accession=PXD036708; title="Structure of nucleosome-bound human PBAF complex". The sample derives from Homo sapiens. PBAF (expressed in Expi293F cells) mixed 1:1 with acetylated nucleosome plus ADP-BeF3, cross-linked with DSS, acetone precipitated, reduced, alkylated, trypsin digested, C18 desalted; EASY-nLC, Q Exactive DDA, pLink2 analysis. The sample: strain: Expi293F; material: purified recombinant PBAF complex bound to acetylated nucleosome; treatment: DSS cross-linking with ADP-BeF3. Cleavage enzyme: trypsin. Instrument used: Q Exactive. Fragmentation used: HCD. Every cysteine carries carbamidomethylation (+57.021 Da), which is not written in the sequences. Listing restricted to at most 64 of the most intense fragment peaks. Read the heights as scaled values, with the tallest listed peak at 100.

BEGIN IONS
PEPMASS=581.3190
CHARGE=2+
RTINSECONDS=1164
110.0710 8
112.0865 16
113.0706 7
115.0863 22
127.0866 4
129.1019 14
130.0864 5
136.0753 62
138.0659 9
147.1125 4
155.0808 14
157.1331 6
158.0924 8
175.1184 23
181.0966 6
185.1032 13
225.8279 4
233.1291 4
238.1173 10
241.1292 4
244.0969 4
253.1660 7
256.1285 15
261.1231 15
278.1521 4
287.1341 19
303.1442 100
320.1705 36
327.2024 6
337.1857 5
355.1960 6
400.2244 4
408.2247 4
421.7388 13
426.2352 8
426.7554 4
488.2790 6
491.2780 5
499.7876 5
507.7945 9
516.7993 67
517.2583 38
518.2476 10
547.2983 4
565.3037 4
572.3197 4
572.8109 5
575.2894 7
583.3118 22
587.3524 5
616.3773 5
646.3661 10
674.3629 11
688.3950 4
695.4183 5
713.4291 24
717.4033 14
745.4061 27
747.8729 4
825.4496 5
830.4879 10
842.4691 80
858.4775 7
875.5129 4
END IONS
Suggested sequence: YRPGTVALRE (very strong, 99%)
Modified residues: none
Elemental formula: C51H84N16O15
Calculated monoisotopic mass: 1160.6302 Da
Error: -5.8 ppm
Share of listed intensity explained: 58%
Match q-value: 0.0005
Specificity: one end was not made by the enzyme
Fragment ions: 112.09 = immonium R-NH3, 127.09 = internal-PG-CO, 136.08 = immonium Y, 155.08 = internal-PG, 238.12 = internal-PGT-H2O, 256.13 = internal-PGT, 287.13 = y2-NH3, 303.14 = b2-NH3, 320.17 = b2, 355.20 = internal-PGTV, 421.74 = y8++, 426.24 = internal-PGTVA, 488.28 = y4, 491.28 = y9-NH3++, 499.79 = y9++, 507.79 = b9++, 547.30 = a5, 572.32 = prec-H2O++, 572.81 = prec-NH3++, 575.29 = b5, 587.35 = y5, 646.37 = a6, 674.36 = b6, 688.40 = y6, 717.40 = a7, 745.41 = b7, 825.45 = y8-NH3, 830.49 = a8, 842.47 = y8, 858.48 = b8